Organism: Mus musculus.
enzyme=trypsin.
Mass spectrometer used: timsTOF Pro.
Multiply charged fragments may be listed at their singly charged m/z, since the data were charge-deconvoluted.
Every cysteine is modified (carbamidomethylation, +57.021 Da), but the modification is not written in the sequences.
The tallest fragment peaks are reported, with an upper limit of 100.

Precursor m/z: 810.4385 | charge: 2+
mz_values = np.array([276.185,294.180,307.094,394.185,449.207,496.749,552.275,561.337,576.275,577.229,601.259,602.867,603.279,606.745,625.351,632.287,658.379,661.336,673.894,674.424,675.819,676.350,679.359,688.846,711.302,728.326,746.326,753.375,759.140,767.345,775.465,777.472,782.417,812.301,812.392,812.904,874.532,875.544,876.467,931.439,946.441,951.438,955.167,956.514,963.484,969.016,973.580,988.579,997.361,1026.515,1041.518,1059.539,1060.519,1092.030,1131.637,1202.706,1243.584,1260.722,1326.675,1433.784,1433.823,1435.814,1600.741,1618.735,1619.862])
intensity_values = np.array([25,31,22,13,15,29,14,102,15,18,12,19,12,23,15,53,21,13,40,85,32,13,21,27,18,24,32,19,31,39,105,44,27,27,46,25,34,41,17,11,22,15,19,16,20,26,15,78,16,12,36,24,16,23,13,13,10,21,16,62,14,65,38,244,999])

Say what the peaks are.
294.180 y2, 561.337 y5, 674.424 y6, 775.465 y7, 874.532 y8, 988.579 y9, 1202.706 y10, 673.894 y12++, 1433.784 y13, 632.287 b6, 746.326 b7, 946.441 b9, 1059.539 b10, 1326.675 b13, 728.326 b7-H2O, 1041.518 b10-H2O, 1619.862 parent

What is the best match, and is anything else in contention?
1. GESSGK[hydroxyisobutyryl]NVTLPAVFK (prob. 90%)

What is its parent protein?
Large ribosomal subunit protein uL4 (Rpl4, Q9D8E6), residues 15 to 29.